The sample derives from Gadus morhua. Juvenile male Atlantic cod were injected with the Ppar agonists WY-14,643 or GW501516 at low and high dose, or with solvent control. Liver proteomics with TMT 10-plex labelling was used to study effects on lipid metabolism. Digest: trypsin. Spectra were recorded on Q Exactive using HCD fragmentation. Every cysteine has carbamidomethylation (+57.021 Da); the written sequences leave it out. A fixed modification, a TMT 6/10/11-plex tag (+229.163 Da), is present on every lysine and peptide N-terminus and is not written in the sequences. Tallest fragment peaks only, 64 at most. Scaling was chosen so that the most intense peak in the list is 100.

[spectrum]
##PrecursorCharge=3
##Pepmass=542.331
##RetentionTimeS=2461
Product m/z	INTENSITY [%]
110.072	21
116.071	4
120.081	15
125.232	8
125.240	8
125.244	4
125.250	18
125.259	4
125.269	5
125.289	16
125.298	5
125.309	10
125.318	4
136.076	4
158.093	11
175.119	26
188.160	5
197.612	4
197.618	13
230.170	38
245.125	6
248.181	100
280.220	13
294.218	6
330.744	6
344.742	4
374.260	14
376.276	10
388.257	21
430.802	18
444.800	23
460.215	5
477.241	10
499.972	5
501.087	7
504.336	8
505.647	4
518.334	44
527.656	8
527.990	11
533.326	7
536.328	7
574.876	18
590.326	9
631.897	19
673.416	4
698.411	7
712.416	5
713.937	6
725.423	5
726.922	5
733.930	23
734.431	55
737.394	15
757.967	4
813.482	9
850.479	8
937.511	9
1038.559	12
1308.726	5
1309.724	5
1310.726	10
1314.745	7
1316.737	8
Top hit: KTSIFINTSR (99%)
Modified residues: only the fixed ones | Formula: C67[13C]8H127N17[15N]2O20 | Monoisotopic mass: 1623.9714 Da | Cleavages seen: 8 of 9 | Protein match: Glyoxylate reductase/hydroxypyruvate reductase b (grhprb, A0A8C5F4I0) | Location: 268-277 | Taxon: Gadus morhua | Precursor neutral mass: 1623.971 Da
Ion assignments:
  175.119 y1+
  477.241 y4+
  590.326 y5+
  737.394 y6+
  850.479 y7+
  937.511 y8+
  1038.559 y9+
  294.218 b1++
  344.742 b2++
  388.257 b3++
  444.800 b4++
  518.334 b5++
  574.876 b6++
  631.897 b7++
  158.093 y1-NH3+
  245.125 y2-NH3+
  460.215 y4-NH3+
  673.416 b8-H2O++
  536.328 precursor-H2O+++
  120.081 immonium F
  230.170 tag ion